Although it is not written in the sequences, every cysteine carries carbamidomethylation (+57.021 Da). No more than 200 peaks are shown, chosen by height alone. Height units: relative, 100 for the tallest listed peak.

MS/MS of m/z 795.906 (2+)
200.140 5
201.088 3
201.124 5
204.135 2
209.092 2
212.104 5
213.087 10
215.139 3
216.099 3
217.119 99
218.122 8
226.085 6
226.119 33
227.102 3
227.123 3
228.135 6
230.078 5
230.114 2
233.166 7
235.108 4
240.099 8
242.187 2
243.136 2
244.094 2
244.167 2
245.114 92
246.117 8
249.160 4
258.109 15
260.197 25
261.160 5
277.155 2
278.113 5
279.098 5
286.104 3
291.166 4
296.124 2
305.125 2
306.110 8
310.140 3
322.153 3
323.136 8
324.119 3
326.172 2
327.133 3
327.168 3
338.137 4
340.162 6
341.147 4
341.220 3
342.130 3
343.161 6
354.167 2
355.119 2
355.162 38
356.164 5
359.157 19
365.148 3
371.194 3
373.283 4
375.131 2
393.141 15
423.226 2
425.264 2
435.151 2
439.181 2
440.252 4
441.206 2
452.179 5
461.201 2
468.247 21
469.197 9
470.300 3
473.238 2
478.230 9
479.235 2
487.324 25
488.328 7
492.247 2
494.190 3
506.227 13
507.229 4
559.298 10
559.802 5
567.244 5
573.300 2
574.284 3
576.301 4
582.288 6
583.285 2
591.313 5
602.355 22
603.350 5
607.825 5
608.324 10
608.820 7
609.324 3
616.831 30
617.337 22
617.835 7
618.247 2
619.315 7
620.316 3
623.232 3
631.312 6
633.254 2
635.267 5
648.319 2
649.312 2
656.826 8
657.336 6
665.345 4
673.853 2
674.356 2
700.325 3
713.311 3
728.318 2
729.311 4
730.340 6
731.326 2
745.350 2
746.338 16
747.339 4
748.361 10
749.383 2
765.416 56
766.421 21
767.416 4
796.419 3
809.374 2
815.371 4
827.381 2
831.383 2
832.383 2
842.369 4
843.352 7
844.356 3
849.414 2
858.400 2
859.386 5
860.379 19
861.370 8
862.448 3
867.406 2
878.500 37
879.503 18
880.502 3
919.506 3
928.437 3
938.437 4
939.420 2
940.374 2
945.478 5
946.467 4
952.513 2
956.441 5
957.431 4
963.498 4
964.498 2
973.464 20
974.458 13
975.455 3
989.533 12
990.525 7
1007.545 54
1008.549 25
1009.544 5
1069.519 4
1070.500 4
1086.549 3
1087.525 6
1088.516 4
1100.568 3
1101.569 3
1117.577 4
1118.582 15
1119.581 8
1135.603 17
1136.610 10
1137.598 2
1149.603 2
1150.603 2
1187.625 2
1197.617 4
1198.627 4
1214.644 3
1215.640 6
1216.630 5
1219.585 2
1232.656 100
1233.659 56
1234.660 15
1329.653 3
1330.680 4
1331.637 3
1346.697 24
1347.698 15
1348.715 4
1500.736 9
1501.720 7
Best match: TE(+14.02)NPQEIYDNILK
Est. probability: 0.90
Chemical formula: C70H111N17O25
Bonds covered: 10 of 12
Protein match: Apolipophorin isoform X1 (LOC113521068, A0A6J1X726)
Location: 683-695
Order not fixed by the main ion series: T1-E2, L12-K13
Fragment matches:
200.140  internal NI-CO
212.104  internal NP
215.139  internal EI-CO
217.119  a2
218.122  a2 isotope
226.119  internal PQ
227.102  b2-H2O
227.123  internal PQ isotope
228.135  internal NI
230.078  internal DN
230.114  internal E(+14.02)N-CO
240.099  internal E(+14.02)N-H2O
242.187  y2-H2O
243.136  internal EI
245.114  b2
246.117  b2 isotope
249.160  internal IY-CO
258.109  internal E(+14.02)N
260.197  y2
277.155  internal IY
279.098  internal YD
340.162  internal NPQ
341.147  b3-H2O
341.220  internal NIL
342.130  b3-NH3
343.161  internal DNI
355.162  internal E(+14.02)NP
356.164  internal E(+14.02)NP isotope
359.157  b3
371.194  internal QEI
373.283  y3
393.141  internal YDN
439.181  b4-NH3
468.247  internal PQEI
470.300  y4-NH3
487.324  y4
488.328  y4 isotope
506.227  internal IYDN
507.229  internal IYDN isotope
559.298  y9-H2O++
559.802  y9-H2O++ isotope
567.244  b5-NH3
602.355  y5
607.825  y10-H2O++
608.324  y10-NH3++
608.820  y10-NH3++ isotope
609.324  y10-NH3++ 2nd isotope
616.831  y10++
617.337  y10++ isotope
617.835  y10++ 2nd isotope
631.312  internal PQEIY
665.345  y11-NH3++
673.853  y11++
674.356  y11++ isotope
713.311  b6
746.338  internal PQEIYD
747.339  internal PQEIYD isotope
765.416  y6
766.421  y6 isotope
809.374  b7-NH3
878.500  y7
879.503  y7 isotope
880.502  y7 2nd isotope
989.533  y8-H2O
1007.545  y8
1008.549  y8 isotope
1009.544  y8 2nd isotope
1118.582  y9-NH3
1119.581  y9-NH3 isotope
1135.603  y9
1136.610  y9 isotope
1214.644  y10-H2O
1232.656  y10
1233.659  y10 isotope
1234.660  y10 2nd isotope
1346.697  y11
1347.698  y11 isotope

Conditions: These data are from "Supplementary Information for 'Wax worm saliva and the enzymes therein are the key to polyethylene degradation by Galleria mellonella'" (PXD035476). Origin (species): Galleria mellonella. The sample: material: saliva; time: larva; medium: beeswax. The proteins were cleaved with trypsin. Data acquired on Q Exactive HF.